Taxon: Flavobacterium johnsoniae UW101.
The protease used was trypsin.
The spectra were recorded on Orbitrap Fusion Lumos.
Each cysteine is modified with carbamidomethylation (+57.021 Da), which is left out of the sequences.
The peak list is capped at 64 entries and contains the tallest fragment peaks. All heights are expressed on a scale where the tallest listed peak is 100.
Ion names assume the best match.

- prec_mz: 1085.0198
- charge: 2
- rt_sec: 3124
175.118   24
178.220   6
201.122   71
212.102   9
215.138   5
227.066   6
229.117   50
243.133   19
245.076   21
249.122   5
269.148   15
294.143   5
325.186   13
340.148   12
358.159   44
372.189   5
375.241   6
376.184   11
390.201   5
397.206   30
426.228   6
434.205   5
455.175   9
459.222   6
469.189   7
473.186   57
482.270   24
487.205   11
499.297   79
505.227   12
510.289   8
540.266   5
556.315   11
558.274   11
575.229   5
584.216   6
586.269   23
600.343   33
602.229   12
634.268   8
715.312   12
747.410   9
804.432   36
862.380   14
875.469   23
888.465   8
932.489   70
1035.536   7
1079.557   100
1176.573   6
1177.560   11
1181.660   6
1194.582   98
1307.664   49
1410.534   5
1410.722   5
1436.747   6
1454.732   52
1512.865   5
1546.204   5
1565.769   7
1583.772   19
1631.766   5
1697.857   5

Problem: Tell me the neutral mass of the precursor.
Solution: 2168.025 Da, obtained as 2 × (m/z − 1.00728).

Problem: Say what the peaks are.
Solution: 1079.56 y10+; 1194.58 y11+; 499.30 y4+; 201.12 a2+; 932.49 y9+; 473.19 b4+; 1454.73 y13+; 229.12 b2+; 1307.66 y12+; 358.16 b3+; 804.43 y7+; 600.34 y5+; 482.27 y4-NH3+; 175.12 y1+; 875.47 y8+; 586.27 b5+; 245.08 internal ED; 243.13 internal IE; 1583.77 y14+; 862.38 b7+; 325.19 internal PNL; 505.23 internal DLEF; 340.15 b3-H2O+; 715.31 b6+; 1177.56 y11-NH3+; 376.18 internal FID; 558.27 a5+; 747.41 y6+; 455.18 b4-H2O+; 212.10 internal PN; 1565.77 y14-H2O+; 1176.57 y11-H2O+; 227.07 internal ED-H2O; 249.12 internal FT; 390.20 internal LEF; 372.19 internal LEF-H2O; 215.14 internal IE-CO

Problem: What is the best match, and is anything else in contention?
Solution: DIEDLEFIDFGAGFTPNLR - very high, 99%

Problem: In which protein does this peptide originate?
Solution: methylmalonyl-CoA mutase (Fjoh_0014, A5FP21), residues 46 to 64.

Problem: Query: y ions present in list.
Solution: y1, y4, y5, y6, y7, y8, y9, y10, y11, y12, y13 and y14.